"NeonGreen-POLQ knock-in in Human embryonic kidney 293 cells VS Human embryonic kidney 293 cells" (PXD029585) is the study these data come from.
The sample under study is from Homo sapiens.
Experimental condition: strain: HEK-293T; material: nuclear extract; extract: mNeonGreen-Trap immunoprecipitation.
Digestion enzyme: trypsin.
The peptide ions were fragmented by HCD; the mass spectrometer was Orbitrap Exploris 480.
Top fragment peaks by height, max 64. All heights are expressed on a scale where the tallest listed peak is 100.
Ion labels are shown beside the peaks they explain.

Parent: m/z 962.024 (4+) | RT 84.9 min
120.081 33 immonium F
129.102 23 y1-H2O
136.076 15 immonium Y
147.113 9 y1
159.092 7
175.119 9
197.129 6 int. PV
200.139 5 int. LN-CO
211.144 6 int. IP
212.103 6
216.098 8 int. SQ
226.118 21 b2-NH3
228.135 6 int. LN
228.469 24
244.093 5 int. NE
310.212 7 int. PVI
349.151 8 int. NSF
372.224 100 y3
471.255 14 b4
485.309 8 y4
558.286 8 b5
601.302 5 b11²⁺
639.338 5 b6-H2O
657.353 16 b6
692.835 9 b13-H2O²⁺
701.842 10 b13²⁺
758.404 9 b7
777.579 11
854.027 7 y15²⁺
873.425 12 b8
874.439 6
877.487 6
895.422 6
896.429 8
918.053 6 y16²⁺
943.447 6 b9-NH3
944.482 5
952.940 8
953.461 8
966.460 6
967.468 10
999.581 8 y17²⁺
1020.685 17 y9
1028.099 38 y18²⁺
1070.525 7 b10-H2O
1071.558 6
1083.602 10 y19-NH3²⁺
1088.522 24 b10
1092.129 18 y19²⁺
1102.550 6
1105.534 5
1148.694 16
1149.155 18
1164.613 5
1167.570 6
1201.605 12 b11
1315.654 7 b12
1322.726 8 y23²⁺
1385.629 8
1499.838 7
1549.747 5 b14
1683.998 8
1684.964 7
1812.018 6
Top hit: KNEVSVTDSQLNSFLQGYQTQETVKPVILLIPQK [99%]
Mods: none
Calculated mass: 3844.0622 Da
Intensity explained: 71%
Cleavages seen: 19 of 33
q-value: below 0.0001
Protein: DNA polymerase theta (POLQ, O75417)
Taxon: Homo sapiens